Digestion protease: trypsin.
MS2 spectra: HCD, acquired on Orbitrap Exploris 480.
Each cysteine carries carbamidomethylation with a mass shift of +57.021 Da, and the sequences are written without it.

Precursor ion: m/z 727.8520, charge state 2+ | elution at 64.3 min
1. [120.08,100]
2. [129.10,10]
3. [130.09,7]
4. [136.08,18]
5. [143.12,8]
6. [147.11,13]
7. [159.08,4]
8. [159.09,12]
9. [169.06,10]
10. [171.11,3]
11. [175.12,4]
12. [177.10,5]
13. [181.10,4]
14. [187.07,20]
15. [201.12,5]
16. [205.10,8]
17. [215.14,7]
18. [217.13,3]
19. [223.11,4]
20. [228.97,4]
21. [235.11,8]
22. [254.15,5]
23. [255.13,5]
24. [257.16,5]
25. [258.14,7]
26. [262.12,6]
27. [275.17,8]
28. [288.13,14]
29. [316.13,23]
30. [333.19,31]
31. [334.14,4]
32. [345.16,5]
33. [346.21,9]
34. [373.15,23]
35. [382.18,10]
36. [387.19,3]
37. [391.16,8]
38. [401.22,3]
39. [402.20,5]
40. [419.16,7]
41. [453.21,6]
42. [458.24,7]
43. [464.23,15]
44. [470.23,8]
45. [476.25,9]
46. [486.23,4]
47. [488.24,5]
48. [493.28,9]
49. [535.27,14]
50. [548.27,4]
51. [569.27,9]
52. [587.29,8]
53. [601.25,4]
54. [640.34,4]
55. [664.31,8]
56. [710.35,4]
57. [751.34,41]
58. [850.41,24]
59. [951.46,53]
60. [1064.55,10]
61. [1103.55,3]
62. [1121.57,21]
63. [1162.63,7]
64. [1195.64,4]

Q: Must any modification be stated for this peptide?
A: Negative.

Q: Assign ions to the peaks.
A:
147.11 y1
333.19 y2
464.23 y3
535.27 y4
664.31 y5
751.34 y6
850.41 y7
951.46 y8
1064.55 y9
1121.57 y10
187.07 b2
334.14 b3
391.16 b4
129.10 y1-18
130.09 y1-17
1103.55 y10-18
169.06 b2-18
316.13 b3-18
373.15 b4-18
486.23 b5-18
587.29 b6-18
159.08 a2
143.12 int(GL-28)
171.11 int(GL)
177.10 int(GF-28)
201.12 int(TV)
205.10 int(GF)
215.14 int(LT)
262.12 int(GFG)
387.19 int(VSEA)
419.16 int(SEAM)
120.08 Imm-F
159.09 Imm-W

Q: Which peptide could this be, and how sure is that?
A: {"EGFGLTVSEAMWK": "confident"}

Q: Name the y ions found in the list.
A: y1, y2, y3, y4, y5, y6, y7, y8, y9 and y10.